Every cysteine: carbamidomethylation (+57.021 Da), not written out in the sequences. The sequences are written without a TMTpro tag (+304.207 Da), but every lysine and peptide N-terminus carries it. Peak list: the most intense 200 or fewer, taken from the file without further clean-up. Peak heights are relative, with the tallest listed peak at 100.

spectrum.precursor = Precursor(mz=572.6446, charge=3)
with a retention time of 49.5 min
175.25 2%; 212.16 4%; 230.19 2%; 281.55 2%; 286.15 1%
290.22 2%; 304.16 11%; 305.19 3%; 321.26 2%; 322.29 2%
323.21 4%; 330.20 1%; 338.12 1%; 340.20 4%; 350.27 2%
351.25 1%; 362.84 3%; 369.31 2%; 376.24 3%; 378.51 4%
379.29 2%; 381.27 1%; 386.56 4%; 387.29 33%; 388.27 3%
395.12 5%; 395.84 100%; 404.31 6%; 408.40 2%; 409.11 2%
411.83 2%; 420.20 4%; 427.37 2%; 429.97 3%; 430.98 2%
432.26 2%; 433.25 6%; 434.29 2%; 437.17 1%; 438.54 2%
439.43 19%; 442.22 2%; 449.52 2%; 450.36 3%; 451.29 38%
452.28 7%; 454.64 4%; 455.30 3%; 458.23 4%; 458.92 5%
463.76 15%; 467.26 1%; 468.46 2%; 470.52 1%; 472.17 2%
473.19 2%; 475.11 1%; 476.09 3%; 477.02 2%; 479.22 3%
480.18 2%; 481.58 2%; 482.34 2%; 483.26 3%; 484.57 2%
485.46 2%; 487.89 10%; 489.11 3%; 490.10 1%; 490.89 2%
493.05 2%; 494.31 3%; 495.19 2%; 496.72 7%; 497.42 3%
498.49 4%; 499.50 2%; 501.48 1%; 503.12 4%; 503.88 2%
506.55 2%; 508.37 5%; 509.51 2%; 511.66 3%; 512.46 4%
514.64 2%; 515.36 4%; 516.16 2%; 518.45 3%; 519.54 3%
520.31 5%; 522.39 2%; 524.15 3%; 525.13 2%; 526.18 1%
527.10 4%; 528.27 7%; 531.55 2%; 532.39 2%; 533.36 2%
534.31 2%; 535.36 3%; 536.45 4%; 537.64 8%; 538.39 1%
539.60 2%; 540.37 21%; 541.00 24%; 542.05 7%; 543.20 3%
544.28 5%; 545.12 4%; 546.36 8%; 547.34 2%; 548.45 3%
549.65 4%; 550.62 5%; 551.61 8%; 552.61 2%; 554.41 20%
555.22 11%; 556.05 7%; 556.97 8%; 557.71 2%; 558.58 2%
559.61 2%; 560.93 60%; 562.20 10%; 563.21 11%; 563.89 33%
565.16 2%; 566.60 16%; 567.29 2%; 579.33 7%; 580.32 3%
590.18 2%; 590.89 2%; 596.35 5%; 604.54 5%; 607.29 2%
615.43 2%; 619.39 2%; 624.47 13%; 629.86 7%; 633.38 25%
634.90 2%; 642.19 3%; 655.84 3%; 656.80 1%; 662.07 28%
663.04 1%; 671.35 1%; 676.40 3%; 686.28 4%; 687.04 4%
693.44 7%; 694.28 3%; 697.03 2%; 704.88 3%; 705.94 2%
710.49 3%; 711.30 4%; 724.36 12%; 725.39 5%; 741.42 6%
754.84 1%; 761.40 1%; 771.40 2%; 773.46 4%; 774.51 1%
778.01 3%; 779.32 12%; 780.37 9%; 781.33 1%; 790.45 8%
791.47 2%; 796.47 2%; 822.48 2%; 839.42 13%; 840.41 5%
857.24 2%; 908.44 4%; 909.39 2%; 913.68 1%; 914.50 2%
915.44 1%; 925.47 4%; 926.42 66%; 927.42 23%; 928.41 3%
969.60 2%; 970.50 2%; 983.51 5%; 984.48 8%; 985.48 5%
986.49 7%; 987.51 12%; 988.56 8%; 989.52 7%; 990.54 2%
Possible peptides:
* QYQDSPNQK	99%
Modified residues: only the fixed ones; Mass error: -0.9 ppm; Matched intensity: 38%; Backbone bonds with an ion: 6 of 8; Residues the ladder does not order: Q1-Y2, N7-Q8
Matched peaks:
y4++ 395.84
y5++ 439.43
y1 451.29
y1 isotope 452.28
b5++ 463.76
y6-H2O++ 487.89
y7++ 560.93
precursor-H2O+++ 566.60
b2 596.35
b8-H2O++ 624.47
b8++ or y8-H2O++ 633.38
y3 693.44
y3 isotope 694.28
b3 724.36
b3 isotope 725.39
y4 790.45
y4 isotope 791.47
b4 839.42
b4 isotope 840.41
b5 926.42
b5 isotope 927.42

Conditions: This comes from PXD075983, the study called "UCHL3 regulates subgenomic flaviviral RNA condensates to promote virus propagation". The material is from Homo sapiens. The sample: strain: HEK293; material: streptavidin pulldown of cell lysate; extract: biotinylated proteins (BASU proximity labelling, streptavidin enrichment); mixed conditions: ZIKV sfRNA-BoxB or control RNA motif, Zika virus or mock infection. Proteins were digested with trypsin. Acquisition: CID on Q Exactive HF. Low-resolution MS/MS; allow 0.5 m/z on fragment masses.